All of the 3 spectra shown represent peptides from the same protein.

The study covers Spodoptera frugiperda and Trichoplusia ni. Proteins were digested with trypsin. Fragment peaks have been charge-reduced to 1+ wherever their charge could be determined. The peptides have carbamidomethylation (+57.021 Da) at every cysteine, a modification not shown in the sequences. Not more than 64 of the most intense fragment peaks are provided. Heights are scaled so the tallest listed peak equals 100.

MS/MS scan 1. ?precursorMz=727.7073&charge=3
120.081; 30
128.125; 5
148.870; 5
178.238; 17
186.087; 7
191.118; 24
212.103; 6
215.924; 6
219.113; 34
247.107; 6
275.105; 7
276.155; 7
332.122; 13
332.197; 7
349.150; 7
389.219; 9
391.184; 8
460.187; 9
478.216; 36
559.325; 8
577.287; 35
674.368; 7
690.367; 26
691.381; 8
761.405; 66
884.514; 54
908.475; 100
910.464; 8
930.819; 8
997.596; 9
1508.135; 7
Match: AFLGVASAVDDQVFAIVSDEK [high]
Peak annotations: 908.475 y_8; 761.405 y_7; 478.216 y_4; 577.287 y_5; 219.113 b_2; 120.081 immonium F; 690.367 y_6; 191.118 a_2; 389.219 b_4; 559.325 b_6; 391.184 y_3; 332.197 b_3; 276.155 y_2

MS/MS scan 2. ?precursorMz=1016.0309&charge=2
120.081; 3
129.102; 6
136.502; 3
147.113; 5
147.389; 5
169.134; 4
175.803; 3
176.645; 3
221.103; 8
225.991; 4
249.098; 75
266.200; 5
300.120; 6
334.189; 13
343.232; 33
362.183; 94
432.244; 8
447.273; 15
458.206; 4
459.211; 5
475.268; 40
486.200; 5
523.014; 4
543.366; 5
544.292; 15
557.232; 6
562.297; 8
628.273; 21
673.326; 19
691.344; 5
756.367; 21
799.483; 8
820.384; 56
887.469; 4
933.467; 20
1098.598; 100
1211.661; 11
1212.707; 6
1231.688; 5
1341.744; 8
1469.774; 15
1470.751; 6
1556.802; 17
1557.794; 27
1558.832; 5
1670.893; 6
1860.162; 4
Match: [-17.0265]-QHLLSEELPSDWAAKPVK [high]
Peak annotations: 1098.598 y_10; 362.183 b_3; 249.098 b_2; 820.384 b_7; 475.268 b_4; 343.232 y_3; 1557.794 y_14 M+1; 628.273 int PSDWAA; 933.467 b_8; 673.326 b_6-H2O; 1556.802 y_14; 447.273 a_4; 1469.774 y_13; 544.292 b_5-H2O; 334.189 a_3; 1211.661 y_11; 562.297 b_5; 799.483 y_7; 221.103 a_2; 557.232 int PSDWA; 129.102 y_1-H2O; 300.120 int PSD; 459.211 int LSEE; 147.113 y_1; 486.200 int PSDW; 691.344 b_6

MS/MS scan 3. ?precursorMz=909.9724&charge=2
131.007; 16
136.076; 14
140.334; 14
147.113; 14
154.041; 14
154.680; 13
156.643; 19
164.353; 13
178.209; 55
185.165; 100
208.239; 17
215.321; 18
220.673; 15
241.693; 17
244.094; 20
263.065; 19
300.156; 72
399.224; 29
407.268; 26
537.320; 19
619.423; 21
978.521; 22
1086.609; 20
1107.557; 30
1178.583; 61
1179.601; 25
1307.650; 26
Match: VIGELEAEDEDIVLFK [high]
Peak annotations: 185.165 a_2; 300.156 int IGE; 1178.583 y_10; 1107.557 y_9; 399.224 b_4; 1307.650 y_11; 407.268 y_3; 978.521 y_8; 619.423 y_5; 147.113 y_1

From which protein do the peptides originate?
Protein disulfide-isomerase (LOC113501048, A0A7E5WAY7, Trichoplusia ni).

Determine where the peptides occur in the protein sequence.
AFLGVASAVDDQVFAIVSDEK (168-188), VIGELEAEDEDIVLFK (189-204), QHLLSEELPSDWAAKPVK (351-368).

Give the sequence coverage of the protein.
A total of 55 of 494 residues (11%).